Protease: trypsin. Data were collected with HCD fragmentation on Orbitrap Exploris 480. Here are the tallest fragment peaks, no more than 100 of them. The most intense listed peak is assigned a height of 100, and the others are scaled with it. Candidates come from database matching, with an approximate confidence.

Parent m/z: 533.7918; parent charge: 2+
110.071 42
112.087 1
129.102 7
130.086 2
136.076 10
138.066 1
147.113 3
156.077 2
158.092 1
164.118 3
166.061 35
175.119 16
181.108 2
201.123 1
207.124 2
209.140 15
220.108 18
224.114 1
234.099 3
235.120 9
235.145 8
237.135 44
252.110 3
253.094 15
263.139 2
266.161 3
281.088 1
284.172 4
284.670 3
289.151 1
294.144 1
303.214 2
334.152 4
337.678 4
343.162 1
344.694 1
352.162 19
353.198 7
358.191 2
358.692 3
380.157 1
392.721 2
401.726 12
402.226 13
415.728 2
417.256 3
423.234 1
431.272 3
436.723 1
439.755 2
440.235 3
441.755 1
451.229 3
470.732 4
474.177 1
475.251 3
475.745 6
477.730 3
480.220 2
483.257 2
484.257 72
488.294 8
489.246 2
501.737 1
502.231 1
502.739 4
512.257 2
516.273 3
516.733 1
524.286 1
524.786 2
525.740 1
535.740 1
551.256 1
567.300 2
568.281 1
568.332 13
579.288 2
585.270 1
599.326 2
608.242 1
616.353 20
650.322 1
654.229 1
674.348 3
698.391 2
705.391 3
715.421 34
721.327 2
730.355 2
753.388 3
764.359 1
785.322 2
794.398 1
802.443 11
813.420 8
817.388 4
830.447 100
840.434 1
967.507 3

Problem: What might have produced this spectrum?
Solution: {"VHDVQANKR": "confident"}

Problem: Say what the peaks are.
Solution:
m/z 110.071: imm(H)
m/z 112.087: imm(R-17)
m/z 158.092: y1-17
m/z 175.119: y1
m/z 209.140: a2
m/z 237.135: b2
m/z 253.094: int HD
m/z 303.214: y2
m/z 334.152: b3-18
m/z 343.162: int DVQ
m/z 352.162: b3
m/z 415.728: y7^2
m/z 417.256: y3
m/z 423.234: a4
m/z 451.229: b4
m/z 475.251: y8-18^2
m/z 475.745: y8-17^2
m/z 480.220: int HDVQ
m/z 484.257: y8^2
m/z 488.294: y4
m/z 524.786: prec-18^2
m/z 579.288: b5
m/z 599.326: y5-17
m/z 616.353: y5
m/z 650.322: b6
m/z 698.391: y6-17
m/z 715.421: y6
m/z 813.420: y7-17
m/z 830.447: y7
m/z 967.507: y8
Looks chimeric with: GGHSGM(+15.99)EIHK [z=2] - y1 147.113, b3 252.110, y2 284.172, y6 730.355, b8 785.322, y7 817.388